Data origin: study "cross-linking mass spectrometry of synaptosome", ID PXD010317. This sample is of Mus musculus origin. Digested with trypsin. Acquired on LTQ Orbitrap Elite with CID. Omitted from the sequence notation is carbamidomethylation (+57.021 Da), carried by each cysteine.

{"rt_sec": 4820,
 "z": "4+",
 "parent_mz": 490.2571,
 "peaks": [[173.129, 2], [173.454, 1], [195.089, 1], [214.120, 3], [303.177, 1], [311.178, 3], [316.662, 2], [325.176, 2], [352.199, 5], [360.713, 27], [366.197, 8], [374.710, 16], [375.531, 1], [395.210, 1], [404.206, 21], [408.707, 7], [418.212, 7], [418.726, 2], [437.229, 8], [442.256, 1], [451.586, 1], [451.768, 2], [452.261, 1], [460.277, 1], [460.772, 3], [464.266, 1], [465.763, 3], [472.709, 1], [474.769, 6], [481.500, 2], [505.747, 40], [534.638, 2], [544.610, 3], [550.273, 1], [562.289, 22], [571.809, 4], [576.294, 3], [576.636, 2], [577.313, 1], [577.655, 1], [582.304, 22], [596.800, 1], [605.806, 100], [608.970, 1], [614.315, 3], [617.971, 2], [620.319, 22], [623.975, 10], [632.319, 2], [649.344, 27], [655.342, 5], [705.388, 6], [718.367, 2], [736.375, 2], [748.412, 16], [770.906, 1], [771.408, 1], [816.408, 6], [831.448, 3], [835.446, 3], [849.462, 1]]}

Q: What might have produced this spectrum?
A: VNIHGGAVSLGHPIGMS(+27.99)GAR
Confidence: 90%
Other possibilities: n/a

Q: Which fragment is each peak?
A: y3 303.177; y8 816.408; y8^2+ 408.707; y10^2+ 505.747; y11^2+ 562.289; y12^2+ 605.806; y12^3+ 404.206; y13^2+ 655.342; y13^3+ 437.229; y17^3+ 544.610; y18^3+ 582.304; y19^3+ 620.319; b2 214.120; b4 464.266; b7 649.344; b7^2+ 325.176; b8 748.412; b8^2+ 374.710; b9 835.446; b10^2+ 474.769; b12^2+ 571.809; b14^3+ 451.586; b15^2+ 705.388; b16^2+ 770.906; y12-H2O^2+ 596.800; b7-NH3 632.319; b7-NH3^2+ 316.662; b8-NH3^2+ 366.197; b10-H2O^2+ 465.763; HG internal 195.089; b16^2+ isotope 771.408

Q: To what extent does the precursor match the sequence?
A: Against the calculated m/z of 490.2561, the error is +2.1 ppm.

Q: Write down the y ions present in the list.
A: y3, y8, y10, y11, y12, y13, y17, y18 and y19.